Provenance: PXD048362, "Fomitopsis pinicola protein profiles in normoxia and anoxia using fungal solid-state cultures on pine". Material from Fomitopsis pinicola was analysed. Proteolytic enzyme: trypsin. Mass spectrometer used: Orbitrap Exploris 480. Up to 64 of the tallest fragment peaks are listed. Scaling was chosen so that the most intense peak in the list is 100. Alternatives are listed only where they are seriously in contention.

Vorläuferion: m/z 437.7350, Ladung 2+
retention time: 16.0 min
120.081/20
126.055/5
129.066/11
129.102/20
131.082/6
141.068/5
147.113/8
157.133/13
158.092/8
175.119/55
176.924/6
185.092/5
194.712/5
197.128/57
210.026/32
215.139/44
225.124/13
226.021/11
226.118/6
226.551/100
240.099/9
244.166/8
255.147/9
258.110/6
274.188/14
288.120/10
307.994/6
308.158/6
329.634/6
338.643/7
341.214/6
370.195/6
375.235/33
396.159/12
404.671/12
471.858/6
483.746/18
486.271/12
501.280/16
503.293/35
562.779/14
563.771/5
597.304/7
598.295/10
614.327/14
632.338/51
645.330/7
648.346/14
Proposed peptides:
  ELEQTVR [confident]
PTMs: none; Calculated mass: 873.4556 Da; Share of listed intensity explained: 36%; Cleavages seen: 5 of 6; Neutral mass: 873.455 Da
Peak annotations: 158.092 -> y1-NH3; 175.119 -> y1; 215.139 -> a2; 225.124 -> b2-H2O; 274.188 -> y2; 308.158 -> y5-NH3 2+; 375.235 -> y3; 486.271 -> y4-NH3; 503.293 -> y4; 614.327 -> y5-H2O; 632.338 -> y5